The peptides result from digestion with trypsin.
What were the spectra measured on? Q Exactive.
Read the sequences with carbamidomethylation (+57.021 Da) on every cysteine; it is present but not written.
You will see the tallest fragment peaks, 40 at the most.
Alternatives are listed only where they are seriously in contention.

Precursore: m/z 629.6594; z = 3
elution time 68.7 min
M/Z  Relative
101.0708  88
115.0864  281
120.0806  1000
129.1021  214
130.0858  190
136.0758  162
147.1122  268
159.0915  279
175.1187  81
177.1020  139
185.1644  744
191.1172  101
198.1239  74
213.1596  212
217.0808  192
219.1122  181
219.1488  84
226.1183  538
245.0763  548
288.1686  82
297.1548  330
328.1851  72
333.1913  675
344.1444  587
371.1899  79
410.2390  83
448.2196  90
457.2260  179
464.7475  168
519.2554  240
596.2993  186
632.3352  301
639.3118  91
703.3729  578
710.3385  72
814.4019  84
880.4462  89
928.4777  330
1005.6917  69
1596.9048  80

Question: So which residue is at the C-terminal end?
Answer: K (lysine).

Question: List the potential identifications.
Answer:
1) LVDEVFAANPQAIADWK, probability 99%

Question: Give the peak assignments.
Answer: 147.11: y1; 333.19: y2; 448.22: y3; 519.26: y4; 632.34: y5; 928.48: y8; 464.75: y8^2; 213.16: b2; 328.19: b3; 457.23: b4; 703.37: b6; 129.10: y1-H2O; 130.09: y1-NH3; 814.40: y7-NH3; 185.16: a2; 191.12: FA-CO internal; 198.12: PQ-CO internal; 217.08: DE-CO internal; 219.11: FA internal; 226.12: PQ internal; 245.08: DE internal; 297.15: PQA internal; 344.14: VDE internal; 371.19: AIAD internal; 410.24: PQAI internal; 596.30: PQAIAD internal; 101.07: immonium Q; 120.08: immonium F; 159.09: immonium W

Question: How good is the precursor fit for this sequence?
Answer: theoretical_mz=629.6597; error=-0.6 ppm.

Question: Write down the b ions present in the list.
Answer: b2, b3, b4 and b6.